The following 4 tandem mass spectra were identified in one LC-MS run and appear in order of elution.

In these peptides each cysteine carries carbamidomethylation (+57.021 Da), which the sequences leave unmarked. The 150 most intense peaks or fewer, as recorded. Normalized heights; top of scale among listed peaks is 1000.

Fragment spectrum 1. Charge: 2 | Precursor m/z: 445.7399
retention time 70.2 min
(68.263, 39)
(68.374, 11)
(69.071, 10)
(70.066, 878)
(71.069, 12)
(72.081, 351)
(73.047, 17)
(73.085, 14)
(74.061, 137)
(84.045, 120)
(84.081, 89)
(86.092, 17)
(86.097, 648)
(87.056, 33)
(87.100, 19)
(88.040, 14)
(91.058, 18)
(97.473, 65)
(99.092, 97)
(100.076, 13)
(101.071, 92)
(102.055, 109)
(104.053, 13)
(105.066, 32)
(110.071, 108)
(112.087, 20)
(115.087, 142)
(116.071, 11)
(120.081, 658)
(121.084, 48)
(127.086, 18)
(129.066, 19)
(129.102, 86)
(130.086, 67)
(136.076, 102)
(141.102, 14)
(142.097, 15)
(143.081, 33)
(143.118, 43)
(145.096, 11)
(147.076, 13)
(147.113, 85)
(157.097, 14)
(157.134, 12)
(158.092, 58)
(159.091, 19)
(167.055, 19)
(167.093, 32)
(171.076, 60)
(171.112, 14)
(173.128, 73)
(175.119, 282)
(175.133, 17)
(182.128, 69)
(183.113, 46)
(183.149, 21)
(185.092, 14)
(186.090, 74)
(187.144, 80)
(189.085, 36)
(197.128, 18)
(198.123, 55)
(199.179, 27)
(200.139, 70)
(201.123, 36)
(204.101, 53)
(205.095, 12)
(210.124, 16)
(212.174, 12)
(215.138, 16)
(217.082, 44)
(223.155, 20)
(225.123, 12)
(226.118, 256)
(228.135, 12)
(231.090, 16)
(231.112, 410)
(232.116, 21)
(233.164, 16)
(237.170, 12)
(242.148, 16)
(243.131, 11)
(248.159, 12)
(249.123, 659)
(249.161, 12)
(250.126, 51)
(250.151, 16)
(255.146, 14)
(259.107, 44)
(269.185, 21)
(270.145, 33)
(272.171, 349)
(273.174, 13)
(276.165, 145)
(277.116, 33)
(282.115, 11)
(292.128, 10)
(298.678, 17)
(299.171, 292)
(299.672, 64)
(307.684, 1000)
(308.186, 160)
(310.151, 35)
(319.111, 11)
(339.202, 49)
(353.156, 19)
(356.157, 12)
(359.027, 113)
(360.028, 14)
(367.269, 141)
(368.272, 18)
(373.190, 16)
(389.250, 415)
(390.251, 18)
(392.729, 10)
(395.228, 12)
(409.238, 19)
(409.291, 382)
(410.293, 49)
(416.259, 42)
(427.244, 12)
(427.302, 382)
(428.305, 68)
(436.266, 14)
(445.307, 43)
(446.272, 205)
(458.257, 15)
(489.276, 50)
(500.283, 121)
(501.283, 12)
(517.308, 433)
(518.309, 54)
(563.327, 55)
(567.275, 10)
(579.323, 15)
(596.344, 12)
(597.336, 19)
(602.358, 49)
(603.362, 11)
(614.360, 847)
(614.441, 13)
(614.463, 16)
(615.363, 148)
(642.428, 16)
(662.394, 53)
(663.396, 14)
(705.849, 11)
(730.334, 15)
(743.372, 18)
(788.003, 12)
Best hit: EFPQLTR [98%]
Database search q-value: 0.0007
Ions assigned: 70.07: imm. P; 71.07: imm. P isotope; 74.06: imm. T; 84.05: imm. E-H2O; 86.10: imm. L/I; 87.10: imm. L/I isotope; 101.07: imm. Q; 102.06: a(1); 112.09: imm. R-NH3; 120.08: imm. F; 121.08: imm. F isotope; 158.09: y(1)-NH3; 175.12: y(1); 187.14: int(LT-CO); 197.13: int(LT-H2O); 198.12: int(PQ-CO); 215.14: int(LT); 226.12: int(PQ); 242.15: int(QL); 249.12: a(2); 250.13: a(2) isotope; 250.15: y(4)-H2O 2+; 259.11: b(2)-H2O; 276.17: y(2); 277.12: b(2); 298.68: y(5)-H2O 2+; 299.17: y(5)-NH3 2+; 299.67: y(5)-NH3 2+ isotope; 307.68: y(5) 2+; 308.19: y(5) 2+ isotope; 339.20: int(PQL); 356.16: b(3)-H2O; 389.25: y(3); 390.25: y(3) isotope; 500.28: y(4)-NH3; 501.28: y(4)-NH3 isotope; 517.31: y(4); 518.31: y(4) isotope; 596.34: y(5)-H2O; 597.34: y(5)-NH3; 614.36: y(5); 615.36: y(5) isotope

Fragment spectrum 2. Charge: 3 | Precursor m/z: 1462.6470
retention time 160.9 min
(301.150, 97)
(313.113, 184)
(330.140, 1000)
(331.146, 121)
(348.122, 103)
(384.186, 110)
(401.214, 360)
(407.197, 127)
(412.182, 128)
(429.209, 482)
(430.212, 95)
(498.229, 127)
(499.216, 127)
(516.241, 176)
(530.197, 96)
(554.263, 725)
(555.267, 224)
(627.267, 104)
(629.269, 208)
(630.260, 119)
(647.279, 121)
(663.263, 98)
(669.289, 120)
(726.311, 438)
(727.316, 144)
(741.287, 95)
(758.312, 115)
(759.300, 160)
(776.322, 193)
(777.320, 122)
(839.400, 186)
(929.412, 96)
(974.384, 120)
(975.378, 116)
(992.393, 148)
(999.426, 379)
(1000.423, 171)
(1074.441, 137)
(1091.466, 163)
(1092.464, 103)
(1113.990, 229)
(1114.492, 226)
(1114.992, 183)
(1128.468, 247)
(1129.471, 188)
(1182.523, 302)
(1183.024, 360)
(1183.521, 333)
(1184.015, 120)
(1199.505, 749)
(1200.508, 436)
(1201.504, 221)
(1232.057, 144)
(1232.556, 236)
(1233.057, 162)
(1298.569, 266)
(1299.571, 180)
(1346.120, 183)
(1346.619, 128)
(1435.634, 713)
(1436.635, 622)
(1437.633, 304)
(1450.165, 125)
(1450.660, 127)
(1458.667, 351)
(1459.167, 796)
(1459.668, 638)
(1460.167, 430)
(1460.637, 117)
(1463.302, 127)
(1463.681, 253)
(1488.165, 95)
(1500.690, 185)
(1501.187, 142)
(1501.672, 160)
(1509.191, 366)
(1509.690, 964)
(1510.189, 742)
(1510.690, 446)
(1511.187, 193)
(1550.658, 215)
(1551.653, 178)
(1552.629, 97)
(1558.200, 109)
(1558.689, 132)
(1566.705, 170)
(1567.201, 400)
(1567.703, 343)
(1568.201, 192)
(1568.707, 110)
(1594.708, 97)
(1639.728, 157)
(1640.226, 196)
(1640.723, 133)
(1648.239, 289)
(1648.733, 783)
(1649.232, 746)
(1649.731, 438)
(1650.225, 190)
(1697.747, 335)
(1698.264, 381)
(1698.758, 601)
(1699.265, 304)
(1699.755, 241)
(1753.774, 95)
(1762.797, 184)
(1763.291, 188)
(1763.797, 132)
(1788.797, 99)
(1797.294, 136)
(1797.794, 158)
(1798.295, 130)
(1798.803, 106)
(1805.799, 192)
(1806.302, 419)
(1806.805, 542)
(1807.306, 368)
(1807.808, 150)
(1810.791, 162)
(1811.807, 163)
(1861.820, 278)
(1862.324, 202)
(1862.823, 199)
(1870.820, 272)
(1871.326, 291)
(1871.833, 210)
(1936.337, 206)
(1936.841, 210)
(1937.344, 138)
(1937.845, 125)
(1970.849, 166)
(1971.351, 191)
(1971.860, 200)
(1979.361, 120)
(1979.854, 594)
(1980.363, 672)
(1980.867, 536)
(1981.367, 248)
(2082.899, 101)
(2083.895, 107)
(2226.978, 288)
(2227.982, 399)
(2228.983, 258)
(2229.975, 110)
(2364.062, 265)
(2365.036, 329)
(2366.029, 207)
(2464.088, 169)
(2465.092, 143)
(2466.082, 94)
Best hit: SQNVSMESEVYDTPENIVHGSGSQLFDHVAECLGDFMEK [99%]
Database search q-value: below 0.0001
Ions assigned: 301.15: int(NVS); 313.11: b(3)-NH3; 330.14: b(3); 331.15: int(CLG); 348.12: int(SME); 401.21: a(4); 407.20: y(3); 412.18: b(4)-NH3; 429.21: b(4); 430.21: b(4) isotope; 498.23: b(5)-H2O; 499.22: b(5)-NH3; 516.24: b(5); 554.26: y(4); 555.27: y(4) isotope; 629.27: b(6)-H2O; 630.26: b(6)-NH3; 647.28: b(6); 669.29: y(5); 726.31: y(6); 727.32: y(6) isotope; 758.31: b(7)-H2O; 759.30: b(7)-NH3; 776.32: b(7); 777.32: b(7) isotope; 839.40: y(7); 974.38: b(9)-H2O; 975.38: b(9)-H2O isotope; 992.39: b(9); 999.43: y(8); 1000.42: y(8) isotope; 1074.44: b(10)-NH3; 1091.47: b(10); 1092.46: b(10) isotope; 1113.99: y(20) 2+; 1114.49: y(20) 2+ isotope; 1114.99: y(20) 2+ 2nd isotope; 1128.47: y(9); 1129.47: y(9) isotope; 1182.52: y(21) 2+; 1183.02: y(21) 2+ isotope; 1183.52: y(21) 2+ 2nd isotope; 1184.02: y(21) 2+ 3rd isotope; 1199.51: y(10); 1200.51: y(10) isotope; 1201.50: y(10) 2nd isotope; 1232.06: y(22) 2+; 1232.56: y(22) 2+ isotope; 1233.06: y(22) 2+ 2nd isotope; 1298.57: y(11); 1299.57: y(11) isotope; 1435.63: y(12); 1436.64: y(12) isotope; 1437.63: y(12) 2nd isotope; 1450.17: y(26)-NH3 2+; 1450.66: y(26)-NH3 2+ isotope; 1458.67: y(26) 2+; 1459.17: y(26) 2+ isotope; 1459.67: y(26) 2+ 2nd isotope; 1460.17: y(26) 2+ 3rd isotope; 1500.69: y(27)-NH3 2+; 1501.19: y(27)-NH3 2+ isotope; 1509.19: y(27) 2+; 1509.69: y(27) 2+ isotope; 1510.19: y(27) 2+ 2nd isotope; 1510.69: y(27) 2+ 3rd isotope; 1550.66: y(13); 1551.65: y(13) isotope; 1558.20: y(28)-NH3 2+; 1558.69: y(28)-NH3 2+ isotope; 1566.71: y(28) 2+; 1567.20: y(28) 2+ isotope; 1567.70: y(28) 2+ 2nd isotope; 1568.20: y(28) 2+ 3rd isotope; 1639.73: y(29)-NH3 2+; 1640.23: y(29)-NH3 2+ isotope; 1640.72: y(29)-NH3 2+ 2nd isotope; 1648.24: y(29) 2+; 1648.73: y(29) 2+ isotope; 1649.23: y(29) 2+ 2nd isotope; 1649.73: y(29) 2+ 3rd isotope; 1753.77: y(31)-NH3 2+; 1797.29: y(32)-NH3 2+; 1797.79: y(32)-NH3 2+ isotope; 1798.30: y(32)-NH3 2+ 2nd isotope; 1798.80: y(32)-NH3 2+ 3rd isotope; 1805.80: y(32) 2+; 1806.30: y(32) 2+ isotope; 1806.81: y(32) 2+ 2nd isotope; 1807.31: y(32) 2+ 3rd isotope; 1861.82: y(33)-NH3 2+; 1862.32: y(33)-NH3 2+ isotope; 1862.82: y(33)-NH3 2+ 2nd isotope; 1970.85: y(35)-NH3 2+; 1971.35: y(35)-NH3 2+ isotope; 1971.86: y(35)-NH3 2+ 2nd isotope; 1979.36: y(35) 2+; 2226.98: y(20); 2227.98: y(20) isotope; 2228.98: y(20) 2nd isotope; 2229.98: y(20) 3rd isotope

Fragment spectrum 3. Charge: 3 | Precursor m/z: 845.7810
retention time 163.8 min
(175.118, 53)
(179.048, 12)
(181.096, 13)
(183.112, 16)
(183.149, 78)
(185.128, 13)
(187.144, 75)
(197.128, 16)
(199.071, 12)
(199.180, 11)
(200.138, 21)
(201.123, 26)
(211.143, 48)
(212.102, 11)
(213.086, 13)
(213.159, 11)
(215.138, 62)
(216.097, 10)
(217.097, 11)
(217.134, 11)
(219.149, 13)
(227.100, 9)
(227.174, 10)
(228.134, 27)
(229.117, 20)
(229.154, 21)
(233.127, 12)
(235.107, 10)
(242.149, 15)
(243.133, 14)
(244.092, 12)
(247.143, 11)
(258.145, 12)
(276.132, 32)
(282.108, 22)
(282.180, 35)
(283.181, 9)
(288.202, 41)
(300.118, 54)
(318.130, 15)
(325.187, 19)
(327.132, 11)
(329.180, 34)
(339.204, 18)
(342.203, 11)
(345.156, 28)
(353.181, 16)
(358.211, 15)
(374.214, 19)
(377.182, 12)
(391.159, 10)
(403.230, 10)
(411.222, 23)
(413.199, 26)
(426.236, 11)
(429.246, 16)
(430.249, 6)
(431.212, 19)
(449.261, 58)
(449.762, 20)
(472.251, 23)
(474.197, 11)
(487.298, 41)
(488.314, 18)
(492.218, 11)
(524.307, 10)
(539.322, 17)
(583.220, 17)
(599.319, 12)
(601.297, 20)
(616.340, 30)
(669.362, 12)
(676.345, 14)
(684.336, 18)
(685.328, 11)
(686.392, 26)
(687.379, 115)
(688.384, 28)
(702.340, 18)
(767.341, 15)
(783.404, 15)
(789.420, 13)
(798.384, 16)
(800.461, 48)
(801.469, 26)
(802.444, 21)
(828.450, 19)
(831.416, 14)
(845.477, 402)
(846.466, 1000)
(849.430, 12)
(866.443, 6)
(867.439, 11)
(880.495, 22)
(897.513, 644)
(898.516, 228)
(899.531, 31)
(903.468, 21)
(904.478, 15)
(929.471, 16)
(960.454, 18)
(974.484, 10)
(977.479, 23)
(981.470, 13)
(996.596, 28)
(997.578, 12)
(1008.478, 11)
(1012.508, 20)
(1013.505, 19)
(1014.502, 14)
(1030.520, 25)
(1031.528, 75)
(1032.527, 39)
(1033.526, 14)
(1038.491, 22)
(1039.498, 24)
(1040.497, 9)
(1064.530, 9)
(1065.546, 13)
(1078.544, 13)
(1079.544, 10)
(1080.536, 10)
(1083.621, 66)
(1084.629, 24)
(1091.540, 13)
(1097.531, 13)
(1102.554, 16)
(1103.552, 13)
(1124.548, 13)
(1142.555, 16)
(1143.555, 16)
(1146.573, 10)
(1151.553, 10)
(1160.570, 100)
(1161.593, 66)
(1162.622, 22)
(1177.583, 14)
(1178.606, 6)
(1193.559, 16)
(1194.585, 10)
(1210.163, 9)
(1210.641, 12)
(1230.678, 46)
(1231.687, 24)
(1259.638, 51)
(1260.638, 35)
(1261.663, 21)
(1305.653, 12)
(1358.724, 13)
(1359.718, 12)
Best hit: TLNPIFNETFQFSVPLAELAQR [99%]
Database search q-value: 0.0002
Ions assigned: 175.12: y(1); 183.15: int(PI-CO); 185.13: int(LA); 187.14: a(2); 197.13: b(2)-H2O; 200.14: int(LN-CO); 211.14: int(PI); 212.10: int(NP); 215.14: b(2); 216.10: int(NE-CO); 217.10: int(FS-H2O); 228.13: int(LN); 235.11: int(FS); 243.13: int(EL); 244.09: int(NE); 276.13: int(FQ); 282.18: int(PLA); 283.18: int(PLA) isotope; 325.19: int(LNP); 329.18: b(3); 358.21: int(PIF); 374.21: y(3); 377.18: int(TFQ); 391.16: int(FNE); 411.22: int(PLAE); 426.24: b(4); 449.26: y(8) 2+; 449.76: y(8) 2+ isotope; 472.25: int(NPIF); 487.30: y(4); 524.31: int(PLAEL); 539.32: b(5); 599.32: y(5)-NH3; 601.30: int(PIFNE); 616.34: y(5); 669.36: b(6)-NH3; 686.39: b(6); 687.38: y(6); 688.38: y(6) isotope; 702.34: int(PIFNET); 783.40: b(7)-NH3; 800.46: y(7); 801.47: y(7) isotope; 880.50: y(8)-NH3; 897.51: y(8); 898.52: y(8) isotope; 929.47: b(8); 1012.51: b(9)-H2O; 1013.51: b(9)-H2O isotope; 1014.50: b(9)-H2O 2nd isotope; 1030.52: b(9); 1083.62: y(10); 1084.63: y(10) isotope; 1160.57: b(10)-NH3; 1177.58: b(10); 1230.68: y(11); 1231.69: y(11) isotope; 1305.65: b(11); 1358.72: y(12); 1359.72: y(12) isotope

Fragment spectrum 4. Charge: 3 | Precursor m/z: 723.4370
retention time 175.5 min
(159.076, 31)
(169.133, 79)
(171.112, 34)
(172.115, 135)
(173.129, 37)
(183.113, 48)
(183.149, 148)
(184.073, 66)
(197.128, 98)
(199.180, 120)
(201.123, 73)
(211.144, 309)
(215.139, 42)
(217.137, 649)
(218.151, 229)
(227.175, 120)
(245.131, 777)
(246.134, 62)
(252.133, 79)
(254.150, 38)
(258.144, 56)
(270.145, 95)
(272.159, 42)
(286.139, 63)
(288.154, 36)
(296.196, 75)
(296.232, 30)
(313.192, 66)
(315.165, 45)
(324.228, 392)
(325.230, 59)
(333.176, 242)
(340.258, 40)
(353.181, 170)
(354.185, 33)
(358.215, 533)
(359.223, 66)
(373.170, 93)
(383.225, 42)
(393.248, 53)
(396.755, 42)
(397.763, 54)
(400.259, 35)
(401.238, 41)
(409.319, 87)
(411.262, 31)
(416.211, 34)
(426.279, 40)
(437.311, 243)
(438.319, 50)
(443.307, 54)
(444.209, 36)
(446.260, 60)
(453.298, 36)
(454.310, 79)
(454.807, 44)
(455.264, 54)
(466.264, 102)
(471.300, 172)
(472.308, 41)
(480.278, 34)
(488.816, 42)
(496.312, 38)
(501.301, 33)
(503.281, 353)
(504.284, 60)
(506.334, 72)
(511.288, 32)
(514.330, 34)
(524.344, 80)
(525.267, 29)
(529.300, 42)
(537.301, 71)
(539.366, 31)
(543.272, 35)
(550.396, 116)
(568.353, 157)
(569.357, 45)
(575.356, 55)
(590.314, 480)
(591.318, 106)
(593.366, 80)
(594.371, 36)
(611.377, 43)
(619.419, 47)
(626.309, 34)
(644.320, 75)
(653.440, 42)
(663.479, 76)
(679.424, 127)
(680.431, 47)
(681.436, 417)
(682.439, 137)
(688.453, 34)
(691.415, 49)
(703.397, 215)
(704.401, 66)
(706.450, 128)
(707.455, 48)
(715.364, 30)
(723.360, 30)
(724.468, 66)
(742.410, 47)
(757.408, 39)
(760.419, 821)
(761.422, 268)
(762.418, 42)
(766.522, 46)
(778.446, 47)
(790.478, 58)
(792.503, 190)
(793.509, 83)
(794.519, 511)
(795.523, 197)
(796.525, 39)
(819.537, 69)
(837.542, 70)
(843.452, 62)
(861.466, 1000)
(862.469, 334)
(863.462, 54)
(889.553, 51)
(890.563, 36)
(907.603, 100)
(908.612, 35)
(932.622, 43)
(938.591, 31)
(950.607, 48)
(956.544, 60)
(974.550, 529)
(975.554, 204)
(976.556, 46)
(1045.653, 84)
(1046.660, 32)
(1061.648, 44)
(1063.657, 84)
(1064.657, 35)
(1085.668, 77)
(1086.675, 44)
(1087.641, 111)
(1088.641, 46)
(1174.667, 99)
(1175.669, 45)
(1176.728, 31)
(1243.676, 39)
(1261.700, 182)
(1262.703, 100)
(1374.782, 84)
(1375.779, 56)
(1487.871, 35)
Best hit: MLILPLIISSLITGLSGLDAK [99%]
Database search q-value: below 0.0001
Ions assigned: 159.08: int(TG); 171.11: int(GL); 183.15: int(LP-CO); 197.13: int(IT-H2O); 199.18: int(LI-CO); 201.12: y(2)-NH3; 211.14: int(LP); 215.14: int(IT); 217.14: a(2); 218.15: y(2); 227.18: int(LI); 245.13: b(2); 246.13: b(2) isotope; 254.15: int(ITG-H2O); 258.14: int(GLS); 270.15: int(ISS-H2O); 272.16: int(ITG); 286.14: int(GLD); 288.15: int(ISS); 315.17: y(3)-H2O; 324.23: int(ILP); 325.23: int(ILP) isotope; 333.18: y(3); 340.26: int(LIL); 358.22: b(3); 373.17: int(SGLD); 401.24: int(IISS); 437.31: int(LILP); 443.31: a(4); 446.26: y(4); 471.30: b(4); 503.28: y(5); 504.28: y(5) isotope; 524.34: int(PLIIS); 568.35: b(5); 569.36: b(5) isotope; 590.31: y(6); 591.32: y(6) isotope; 611.38: int(PLIISS); 653.44: a(6); 681.44: b(6); 682.44: b(6) isotope; 703.40: y(7); 704.40: y(7) isotope; 742.41: y(8)-H2O; 760.42: y(8); 761.42: y(8) isotope; 766.52: a(7); 794.52: b(7); 795.52: b(7) isotope; 796.53: b(7) 2nd isotope; 843.45: y(9)-H2O; 861.47: y(9); 862.47: y(9) isotope; 907.60: b(8); 908.61: b(8) isotope; 956.54: y(10)-H2O; 974.55: y(10); 975.55: y(10) isotope; 976.56: y(10) 2nd isotope; 1063.66: b(10)-H2O; 1064.66: b(10)-H2O isotope; 1087.64: y(11); 1088.64: y(11) isotope; 1174.67: y(12); 1175.67: y(12) isotope; 1261.70: y(13); 1262.70: y(13) isotope; 1374.78: y(14); 1375.78: y(14) isotope; 1487.87: y(15)

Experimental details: The sample derives from Mus musculus. Sample conditions: genotype: wild type. Protease: trypsin. Instrument and fragmentation method: Q Exactive Plus, HCD.